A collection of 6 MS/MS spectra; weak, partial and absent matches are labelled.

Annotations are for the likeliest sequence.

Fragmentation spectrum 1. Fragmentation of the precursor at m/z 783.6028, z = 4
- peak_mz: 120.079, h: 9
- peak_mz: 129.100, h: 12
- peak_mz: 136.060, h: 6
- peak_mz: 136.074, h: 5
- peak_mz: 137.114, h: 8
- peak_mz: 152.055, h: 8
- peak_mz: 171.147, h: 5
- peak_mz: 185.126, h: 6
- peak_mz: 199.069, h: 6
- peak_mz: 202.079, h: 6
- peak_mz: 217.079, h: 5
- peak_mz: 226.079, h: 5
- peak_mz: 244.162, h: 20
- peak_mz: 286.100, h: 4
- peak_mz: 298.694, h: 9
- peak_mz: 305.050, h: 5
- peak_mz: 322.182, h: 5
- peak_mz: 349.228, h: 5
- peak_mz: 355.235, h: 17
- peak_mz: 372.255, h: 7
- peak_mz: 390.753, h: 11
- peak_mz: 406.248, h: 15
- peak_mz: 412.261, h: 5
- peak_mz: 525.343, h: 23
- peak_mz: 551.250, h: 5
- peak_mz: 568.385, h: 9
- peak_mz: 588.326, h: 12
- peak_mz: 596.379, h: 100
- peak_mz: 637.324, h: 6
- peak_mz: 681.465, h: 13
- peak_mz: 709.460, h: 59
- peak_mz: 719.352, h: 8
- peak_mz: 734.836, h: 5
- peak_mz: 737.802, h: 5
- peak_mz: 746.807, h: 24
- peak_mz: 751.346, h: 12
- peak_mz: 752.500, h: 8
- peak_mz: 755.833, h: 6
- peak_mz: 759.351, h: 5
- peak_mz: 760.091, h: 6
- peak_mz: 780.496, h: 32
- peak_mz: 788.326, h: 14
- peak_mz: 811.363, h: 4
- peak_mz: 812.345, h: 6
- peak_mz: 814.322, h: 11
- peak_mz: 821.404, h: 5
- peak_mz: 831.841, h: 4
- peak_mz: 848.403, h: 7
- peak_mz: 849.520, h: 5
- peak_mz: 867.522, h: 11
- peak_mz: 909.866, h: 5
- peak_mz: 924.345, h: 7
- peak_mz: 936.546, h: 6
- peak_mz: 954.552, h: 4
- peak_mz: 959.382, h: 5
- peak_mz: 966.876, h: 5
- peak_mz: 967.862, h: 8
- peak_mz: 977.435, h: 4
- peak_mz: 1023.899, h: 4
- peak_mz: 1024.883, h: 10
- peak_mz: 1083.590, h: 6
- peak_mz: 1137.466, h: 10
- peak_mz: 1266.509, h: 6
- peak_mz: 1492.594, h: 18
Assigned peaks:
- 596.379: b6
- 709.460: b7
- 780.496: b8
- 746.807: y12²⁺
- 525.343: b5
- 244.162: y2
- 1492.594: y12
- 355.235: b7²⁺
- 788.326: y13-H3PO4²⁺
- 681.465: a7
- 588.326: y5
- 129.100: y1-H2O
- 390.753: b8²⁺
- 867.522: b9
- 1024.883: y17²⁺
- 1137.466: y9
- 568.385: a6
- 298.694: b6²⁺
- 967.862: y16²⁺
- 752.500: a8
- 372.255: y3
- 924.345: y15²⁺
- 848.403: y7
- 936.546: b10-H2O
- 202.079: NS internal
- 1083.590: b11
- 199.069: SE-H2O internal
- 1266.509: y10
- 185.126: LA internal
- 412.261: b4
- 217.079: SE internal
- 737.802: y12-H2O²⁺
- 849.520: b9-H2O
- 954.552: b10
- 977.435: y8
- 811.363: b16-H2O²⁺
- 831.841: y14-H3PO4²⁺
Sequence: RLAALALASSENSSST[+79.9663]PEEC[+57.0215]EEMSEKPK, very likely; or RLAALALASSENSSS[+79.9663]TPEEC[+57.0215]EEMSEKPK, long shot
Protein: Nucleolar protein 56 (NOP56, O00567)

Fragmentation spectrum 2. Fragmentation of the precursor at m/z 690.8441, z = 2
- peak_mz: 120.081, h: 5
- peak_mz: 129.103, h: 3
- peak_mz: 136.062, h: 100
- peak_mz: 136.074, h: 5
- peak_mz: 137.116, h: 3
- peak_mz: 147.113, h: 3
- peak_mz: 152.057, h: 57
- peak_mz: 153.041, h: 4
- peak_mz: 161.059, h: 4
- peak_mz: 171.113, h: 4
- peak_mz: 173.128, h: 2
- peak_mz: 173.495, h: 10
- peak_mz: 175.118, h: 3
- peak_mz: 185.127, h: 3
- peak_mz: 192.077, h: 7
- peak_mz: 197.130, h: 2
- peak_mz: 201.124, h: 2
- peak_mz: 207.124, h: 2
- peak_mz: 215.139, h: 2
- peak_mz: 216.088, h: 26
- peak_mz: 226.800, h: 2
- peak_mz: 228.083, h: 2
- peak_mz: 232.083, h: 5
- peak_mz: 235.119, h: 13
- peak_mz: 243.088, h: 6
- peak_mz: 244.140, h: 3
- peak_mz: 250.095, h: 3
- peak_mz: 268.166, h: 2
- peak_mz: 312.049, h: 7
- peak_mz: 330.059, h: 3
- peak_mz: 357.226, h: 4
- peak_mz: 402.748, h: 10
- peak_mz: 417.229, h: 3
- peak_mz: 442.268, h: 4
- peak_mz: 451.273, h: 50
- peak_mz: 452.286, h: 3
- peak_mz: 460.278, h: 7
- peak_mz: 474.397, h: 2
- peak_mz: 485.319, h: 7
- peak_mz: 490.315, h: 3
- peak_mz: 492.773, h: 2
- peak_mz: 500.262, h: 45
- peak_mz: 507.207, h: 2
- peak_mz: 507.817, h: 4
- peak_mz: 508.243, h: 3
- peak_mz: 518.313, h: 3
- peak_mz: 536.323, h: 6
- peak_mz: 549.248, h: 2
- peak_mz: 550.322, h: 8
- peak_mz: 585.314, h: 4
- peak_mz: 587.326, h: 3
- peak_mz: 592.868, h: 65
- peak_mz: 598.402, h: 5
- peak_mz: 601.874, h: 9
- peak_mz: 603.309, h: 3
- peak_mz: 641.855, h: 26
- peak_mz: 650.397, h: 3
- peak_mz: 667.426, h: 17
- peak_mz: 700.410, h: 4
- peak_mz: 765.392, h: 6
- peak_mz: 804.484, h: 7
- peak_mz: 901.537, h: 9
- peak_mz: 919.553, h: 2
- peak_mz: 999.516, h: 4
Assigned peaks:
- 500.262: y8-H3PO4²⁺
- 641.855: prec-H3PO4²⁺
- 485.319: y4-H3PO4
- 765.392: y6-H3PO4
- 598.402: y5-H3PO4
- 171.113: b2
- 585.314: y10-H3PO4²⁺
- 999.516: y8-H3PO4
- 357.226: y3-H3PO4
- 700.410: b7-H3PO4
- 244.140: y2-H3PO4
- 587.326: b6-H3PO4
- 175.118: y1
- 518.313: b5
- 490.315: a5
- 549.248: y8²⁺
Sequence: IGLPHS[+79.9663]IKLS[+79.9663]R, near certain
Protein: RNA-binding protein 39 (RBM39, Q14498)

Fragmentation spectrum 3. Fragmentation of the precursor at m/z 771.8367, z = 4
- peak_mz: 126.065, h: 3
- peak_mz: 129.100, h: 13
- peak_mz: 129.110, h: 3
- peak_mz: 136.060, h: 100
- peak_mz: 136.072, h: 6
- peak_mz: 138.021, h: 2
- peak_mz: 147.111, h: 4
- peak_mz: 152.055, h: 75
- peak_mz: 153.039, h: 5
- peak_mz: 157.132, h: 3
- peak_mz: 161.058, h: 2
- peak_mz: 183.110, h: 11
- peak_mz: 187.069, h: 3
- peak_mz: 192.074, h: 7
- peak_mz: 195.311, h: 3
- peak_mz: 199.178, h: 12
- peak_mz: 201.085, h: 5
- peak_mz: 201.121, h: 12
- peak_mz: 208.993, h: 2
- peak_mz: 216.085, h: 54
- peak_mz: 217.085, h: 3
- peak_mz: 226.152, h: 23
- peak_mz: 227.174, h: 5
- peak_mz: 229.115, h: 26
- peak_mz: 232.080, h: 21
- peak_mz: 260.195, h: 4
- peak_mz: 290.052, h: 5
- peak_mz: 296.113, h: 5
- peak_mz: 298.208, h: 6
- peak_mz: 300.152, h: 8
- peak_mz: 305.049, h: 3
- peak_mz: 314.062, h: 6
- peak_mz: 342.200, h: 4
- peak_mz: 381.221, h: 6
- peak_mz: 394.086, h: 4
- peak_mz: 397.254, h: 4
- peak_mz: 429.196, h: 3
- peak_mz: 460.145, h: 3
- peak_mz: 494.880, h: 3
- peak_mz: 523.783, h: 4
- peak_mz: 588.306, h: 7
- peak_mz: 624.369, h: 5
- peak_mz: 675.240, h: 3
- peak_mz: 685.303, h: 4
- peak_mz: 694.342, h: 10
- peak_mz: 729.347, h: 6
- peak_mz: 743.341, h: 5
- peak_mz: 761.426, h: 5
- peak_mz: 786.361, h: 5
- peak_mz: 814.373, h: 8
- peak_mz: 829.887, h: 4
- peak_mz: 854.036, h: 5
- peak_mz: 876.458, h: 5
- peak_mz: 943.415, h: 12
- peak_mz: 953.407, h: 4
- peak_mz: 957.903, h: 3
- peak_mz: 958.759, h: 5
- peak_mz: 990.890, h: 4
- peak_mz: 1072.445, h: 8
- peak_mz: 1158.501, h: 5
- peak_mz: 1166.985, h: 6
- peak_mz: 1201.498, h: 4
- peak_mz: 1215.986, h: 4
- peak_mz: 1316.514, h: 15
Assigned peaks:
- 229.115: b2
- 129.100: y1-H2O
- 201.121: a2
- 694.342: y12²⁺
- 300.152: b3
- 588.306: y10²⁺
- 1166.985: y21-H3PO4²⁺
- 381.221: y6²⁺
- 876.458: y7
- 624.369: y5
- 786.361: y14-H3PO4²⁺
- 761.426: y6
- 829.887: y15-H3PO4²⁺
- 147.111: y1
- 1215.986: y21²⁺
- 397.254: y3
- 523.783: y9²⁺
- 260.195: y2
- 460.145: PC[+57.0215]SD internal
- 429.196: b4
- 675.240: PC[+57.0215]SDTN internal
Sequence: LDAEPKPC[+57.0215]SDTNSDS[+79.9663]PDEGLDHNIHIK, very likely; or LDAEPKPC[+57.0215]SDTNS[+79.9663]DSPDEGLDHNIHIK, long shot
Protein: Zinc finger protein Rlf (RLF, Q13129)

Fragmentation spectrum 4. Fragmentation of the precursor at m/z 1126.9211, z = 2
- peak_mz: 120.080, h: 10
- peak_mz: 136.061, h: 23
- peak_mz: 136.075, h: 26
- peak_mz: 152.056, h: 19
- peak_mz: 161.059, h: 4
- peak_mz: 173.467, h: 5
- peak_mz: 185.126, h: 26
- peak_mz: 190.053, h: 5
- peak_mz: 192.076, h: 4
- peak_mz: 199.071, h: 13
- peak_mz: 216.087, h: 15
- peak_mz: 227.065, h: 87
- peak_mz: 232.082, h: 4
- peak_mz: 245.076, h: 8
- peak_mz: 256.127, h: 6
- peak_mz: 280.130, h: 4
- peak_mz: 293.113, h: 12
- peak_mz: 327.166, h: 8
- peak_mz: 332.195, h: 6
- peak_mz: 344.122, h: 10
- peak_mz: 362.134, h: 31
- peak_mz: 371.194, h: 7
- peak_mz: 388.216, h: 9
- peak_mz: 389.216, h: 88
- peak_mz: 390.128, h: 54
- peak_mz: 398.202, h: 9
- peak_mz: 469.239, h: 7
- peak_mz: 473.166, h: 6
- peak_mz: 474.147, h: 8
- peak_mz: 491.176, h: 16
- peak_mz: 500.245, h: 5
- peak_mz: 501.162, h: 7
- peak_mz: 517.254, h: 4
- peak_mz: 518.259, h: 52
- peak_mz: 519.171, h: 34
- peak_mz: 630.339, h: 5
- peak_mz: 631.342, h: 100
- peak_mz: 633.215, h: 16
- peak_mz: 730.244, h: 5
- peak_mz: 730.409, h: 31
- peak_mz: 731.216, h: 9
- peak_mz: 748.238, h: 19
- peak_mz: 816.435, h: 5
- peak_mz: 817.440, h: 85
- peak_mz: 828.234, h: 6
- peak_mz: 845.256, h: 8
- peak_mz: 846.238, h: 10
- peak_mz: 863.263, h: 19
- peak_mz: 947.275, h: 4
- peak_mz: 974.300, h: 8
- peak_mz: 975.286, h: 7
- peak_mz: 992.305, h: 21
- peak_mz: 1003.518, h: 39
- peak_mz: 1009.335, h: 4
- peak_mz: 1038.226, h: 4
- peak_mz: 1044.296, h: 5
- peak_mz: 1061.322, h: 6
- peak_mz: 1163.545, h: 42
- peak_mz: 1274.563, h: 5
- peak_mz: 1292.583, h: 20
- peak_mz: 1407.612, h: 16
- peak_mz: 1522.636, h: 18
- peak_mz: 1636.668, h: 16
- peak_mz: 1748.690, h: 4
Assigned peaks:
- 631.342: y5
- 389.216: y3
- 227.065: b2-H3PO4
- 817.440: y7
- 390.128: b3-H3PO4
- 518.259: y4
- 1163.545: y9
- 1003.518: y8
- 519.171: b4-H3PO4
- 730.409: y6
- 136.075: Y immonium
- 185.126: y1
- 992.305: b8-H3PO4
- 1292.583: y10
- 863.263: b7-H3PO4
- 748.238: b6-H3PO4
- 1522.636: y12
- 1636.668: y13
- 1407.612: y11
- 633.215: b5-H3PO4
- 293.113: YE internal
- 120.080: F immonium
- 474.147: ENDD internal
- 245.076: DE internal
- 332.195: y2
- 500.245: y4-H2O
- 1274.563: y10-H2O
- 1748.690: y14-NH3
Sequence: [+42.0106]-S[+79.9663]DYENDDEC[+57.0215]WSVLEGFR[+10.0083], near certain
Protein: Caspase recruitment domain-containing protein 9 (CARD9, Q9H257)

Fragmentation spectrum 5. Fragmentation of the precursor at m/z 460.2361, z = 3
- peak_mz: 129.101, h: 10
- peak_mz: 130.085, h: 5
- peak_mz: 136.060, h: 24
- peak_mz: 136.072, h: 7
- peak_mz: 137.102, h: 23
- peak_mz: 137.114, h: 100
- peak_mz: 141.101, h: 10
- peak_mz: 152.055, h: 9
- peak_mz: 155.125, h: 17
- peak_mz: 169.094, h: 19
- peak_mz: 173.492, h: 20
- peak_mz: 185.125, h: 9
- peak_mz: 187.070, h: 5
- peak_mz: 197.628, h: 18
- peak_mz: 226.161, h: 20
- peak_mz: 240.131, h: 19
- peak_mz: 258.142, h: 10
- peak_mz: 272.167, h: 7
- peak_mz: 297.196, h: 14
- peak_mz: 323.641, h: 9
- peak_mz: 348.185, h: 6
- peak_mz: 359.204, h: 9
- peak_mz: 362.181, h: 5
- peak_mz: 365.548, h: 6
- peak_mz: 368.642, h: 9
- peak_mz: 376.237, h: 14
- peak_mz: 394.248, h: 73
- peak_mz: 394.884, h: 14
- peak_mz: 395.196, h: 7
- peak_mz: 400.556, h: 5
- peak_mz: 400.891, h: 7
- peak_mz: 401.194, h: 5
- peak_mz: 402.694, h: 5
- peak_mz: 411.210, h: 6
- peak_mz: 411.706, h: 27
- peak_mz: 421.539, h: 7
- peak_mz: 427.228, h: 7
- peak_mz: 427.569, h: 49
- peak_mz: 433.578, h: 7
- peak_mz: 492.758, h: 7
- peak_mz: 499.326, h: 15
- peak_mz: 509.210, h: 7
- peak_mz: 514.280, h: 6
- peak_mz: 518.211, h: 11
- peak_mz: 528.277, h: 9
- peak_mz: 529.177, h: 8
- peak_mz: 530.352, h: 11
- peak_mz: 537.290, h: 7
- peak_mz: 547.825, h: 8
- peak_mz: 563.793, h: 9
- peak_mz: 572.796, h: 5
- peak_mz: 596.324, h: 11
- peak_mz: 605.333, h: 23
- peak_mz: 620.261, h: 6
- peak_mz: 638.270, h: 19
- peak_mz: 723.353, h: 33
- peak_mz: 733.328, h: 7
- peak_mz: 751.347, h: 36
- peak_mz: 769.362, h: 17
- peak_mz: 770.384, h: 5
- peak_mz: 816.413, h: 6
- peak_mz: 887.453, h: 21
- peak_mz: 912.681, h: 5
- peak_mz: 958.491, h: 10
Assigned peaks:
- 137.114: y1-H2O
- 394.248: y4
- 427.569: prec-H3PO4³⁺
- 751.347: b7-H3PO4
- 605.333: y11-H3PO4²⁺
- 887.453: b8-H3PO4
- 226.161: y2
- 240.131: PAA internal
- 638.270: b6-H3PO4
- 197.628: y4²⁺
- 155.125: y1
- 297.196: y3
- 376.237: y4-H2O
- 530.352: y5
- 563.793: b11-H3PO4²⁺
- 528.277: b10-H3PO4²⁺
- 547.825: y10-H3PO4²⁺
- 492.758: b9-H3PO4²⁺
- 187.070: b2
Sequence: ADSR[+10.0083]ES[+79.9663]LK[+8.0142]PAAK[+8.0142], likely; or ADS[+79.9663]R[+10.0083]ESLK[+8.0142]PAAK[+8.0142], long shot
Protein: Microtubule-associated protein 1B (MAP1B, P46821)

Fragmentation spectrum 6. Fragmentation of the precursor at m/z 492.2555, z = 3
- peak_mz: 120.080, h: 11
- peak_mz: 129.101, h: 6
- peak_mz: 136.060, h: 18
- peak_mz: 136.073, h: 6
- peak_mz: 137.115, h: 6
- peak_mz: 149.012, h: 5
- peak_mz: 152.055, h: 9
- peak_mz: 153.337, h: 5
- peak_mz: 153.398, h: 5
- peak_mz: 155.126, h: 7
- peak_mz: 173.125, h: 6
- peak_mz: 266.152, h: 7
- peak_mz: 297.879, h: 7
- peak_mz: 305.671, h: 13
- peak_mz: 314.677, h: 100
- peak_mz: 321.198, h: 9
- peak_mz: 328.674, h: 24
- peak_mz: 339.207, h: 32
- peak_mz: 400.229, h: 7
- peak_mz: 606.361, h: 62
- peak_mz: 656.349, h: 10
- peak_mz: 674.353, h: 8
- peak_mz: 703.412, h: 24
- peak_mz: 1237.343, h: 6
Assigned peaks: -
Sequence: no peptide assigned

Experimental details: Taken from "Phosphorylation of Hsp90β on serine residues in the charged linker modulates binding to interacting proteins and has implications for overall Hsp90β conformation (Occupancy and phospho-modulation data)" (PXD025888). The sample originates from Homo sapiens. Instrument | Orbitrap Fusion.